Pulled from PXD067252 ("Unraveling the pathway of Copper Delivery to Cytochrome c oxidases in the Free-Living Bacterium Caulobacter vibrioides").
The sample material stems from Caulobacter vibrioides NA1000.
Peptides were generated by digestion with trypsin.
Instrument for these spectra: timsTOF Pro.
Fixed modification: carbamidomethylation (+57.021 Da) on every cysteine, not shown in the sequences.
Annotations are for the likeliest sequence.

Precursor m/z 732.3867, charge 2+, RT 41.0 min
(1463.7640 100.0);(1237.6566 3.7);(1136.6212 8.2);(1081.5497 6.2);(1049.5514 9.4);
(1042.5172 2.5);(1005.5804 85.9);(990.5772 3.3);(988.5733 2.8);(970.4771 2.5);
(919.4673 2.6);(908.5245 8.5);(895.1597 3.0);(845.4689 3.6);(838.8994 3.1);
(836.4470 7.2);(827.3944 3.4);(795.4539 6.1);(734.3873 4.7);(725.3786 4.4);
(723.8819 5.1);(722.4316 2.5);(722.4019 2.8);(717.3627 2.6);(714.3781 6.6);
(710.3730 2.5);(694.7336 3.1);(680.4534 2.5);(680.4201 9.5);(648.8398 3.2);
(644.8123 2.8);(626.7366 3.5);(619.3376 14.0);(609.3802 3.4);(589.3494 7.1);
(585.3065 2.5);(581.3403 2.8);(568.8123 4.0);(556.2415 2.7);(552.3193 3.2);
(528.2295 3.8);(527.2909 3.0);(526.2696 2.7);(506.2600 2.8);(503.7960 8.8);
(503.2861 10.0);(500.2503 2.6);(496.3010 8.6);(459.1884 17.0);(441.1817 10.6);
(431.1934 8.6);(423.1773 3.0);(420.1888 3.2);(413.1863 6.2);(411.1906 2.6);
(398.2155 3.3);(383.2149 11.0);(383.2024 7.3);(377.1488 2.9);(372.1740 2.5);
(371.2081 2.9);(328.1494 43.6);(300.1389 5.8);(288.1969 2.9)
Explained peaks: 383.21 [y3] | 496.30 [y4] | 609.38 [y5] | 680.42 [y6] | 795.45 [y7] | 908.52 [y8] | 1005.58 [y9] | 503.29 [y9++] | 1136.62 [y10] | 568.81 [y10++] | 1237.66 [y11] | 619.34 [y11++] | 328.15 [b3] | 459.19 [b4] | 556.24 [b5] | 1081.55 [b10] | 988.57 [y9-NH3] | 441.18 [b4-H2O] | 431.19 [a4] | 723.88 [precursor-NH3++] | 1463.76 [precursor]
Rank 1: PETMPLDALIAHR - almost certain, 99%
Intensity explained: 69% | Bond coverage: 9 of 12 | Neutral mass: 1462.759 Da | Cleavage: one end was not made by the enzyme | Order not shown by the fragments: P1-E2, A11-R13